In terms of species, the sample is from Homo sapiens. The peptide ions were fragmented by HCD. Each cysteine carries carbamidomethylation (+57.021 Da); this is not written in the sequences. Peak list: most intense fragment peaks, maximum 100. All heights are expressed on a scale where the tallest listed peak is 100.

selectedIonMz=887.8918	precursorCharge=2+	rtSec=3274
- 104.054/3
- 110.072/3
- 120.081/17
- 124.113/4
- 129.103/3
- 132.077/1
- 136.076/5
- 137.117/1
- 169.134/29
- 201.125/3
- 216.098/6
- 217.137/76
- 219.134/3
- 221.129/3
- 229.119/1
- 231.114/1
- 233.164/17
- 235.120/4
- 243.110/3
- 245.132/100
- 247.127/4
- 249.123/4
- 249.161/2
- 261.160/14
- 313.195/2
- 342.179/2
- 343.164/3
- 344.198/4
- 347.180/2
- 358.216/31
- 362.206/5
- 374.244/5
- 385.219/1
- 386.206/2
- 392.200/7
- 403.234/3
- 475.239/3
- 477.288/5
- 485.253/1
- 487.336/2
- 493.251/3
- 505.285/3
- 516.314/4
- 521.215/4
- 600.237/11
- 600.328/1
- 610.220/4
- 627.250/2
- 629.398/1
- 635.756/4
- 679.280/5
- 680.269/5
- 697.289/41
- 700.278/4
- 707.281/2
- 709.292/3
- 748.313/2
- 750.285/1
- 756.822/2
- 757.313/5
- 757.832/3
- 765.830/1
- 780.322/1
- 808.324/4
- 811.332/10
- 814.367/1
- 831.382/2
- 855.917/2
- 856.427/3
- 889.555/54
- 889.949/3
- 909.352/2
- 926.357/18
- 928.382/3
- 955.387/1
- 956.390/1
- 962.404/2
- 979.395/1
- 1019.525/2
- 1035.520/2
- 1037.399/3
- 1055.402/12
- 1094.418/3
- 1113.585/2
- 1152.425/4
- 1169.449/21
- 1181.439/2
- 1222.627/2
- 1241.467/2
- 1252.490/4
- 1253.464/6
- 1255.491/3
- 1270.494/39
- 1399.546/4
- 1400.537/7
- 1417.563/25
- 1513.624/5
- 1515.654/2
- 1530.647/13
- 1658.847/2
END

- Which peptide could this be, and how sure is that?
  1) IMLFTNEDNPHGNDSA	0.99

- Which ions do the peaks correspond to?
  600.237 = y6, 697.289 = y7, 811.332 = y8, 926.357 = y9, 1055.402 = y10, 1169.449 = y11, 1270.494 = y12, 635.756 = y12 2+, 1417.563 = y13, 709.292 = y13 2+, 1530.647 = y14, 765.830 = y14 2+, 245.132 = b2, 358.216 = b3, 505.285 = b4, 679.280 = y7-H2O, 680.269 = y7-NH3, 1037.399 = y10-H2O, 1152.425 = y11-NH3, 1252.490 = y12-H2O, 1253.464 = y12-NH3, 1399.546 = y13-H2O, 1400.537 = y13-NH3, 700.278 = y13-H2O 2+, 1513.624 = y14-NH3, 756.822 = y14-H2O 2+, 757.313 = y14-NH3 2+, 217.137 = a2, 477.288 = a4, 216.098 = int. TN, 221.129 = int. FT-CO, 231.114 = int. FT-H2O, 233.164 = int. LF-CO, 235.120 = int. PH, 249.123 = int. FT, 261.160 = int. LF, 344.198 = int. LFT-H2O, 362.206 = int. LFT, 392.200 = int. MLF, 493.251 = int. MLFT, 104.054 = M immonium, 110.072 = H immonium, 120.081 = F immonium

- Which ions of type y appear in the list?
  y6, y7, y8, y9, y10, y11, y12, y13 and y14.

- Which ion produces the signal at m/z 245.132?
  The ion at m/z 245.132 is b2, corresponding to the first 2 residues (IM), charge 1+.

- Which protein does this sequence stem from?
  X-ray repair cross-complementing protein 6 (XRCC6, P12956), residues 166 to 181.

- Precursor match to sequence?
  Error +3.5 ppm vs. calculated m/z 887.8887.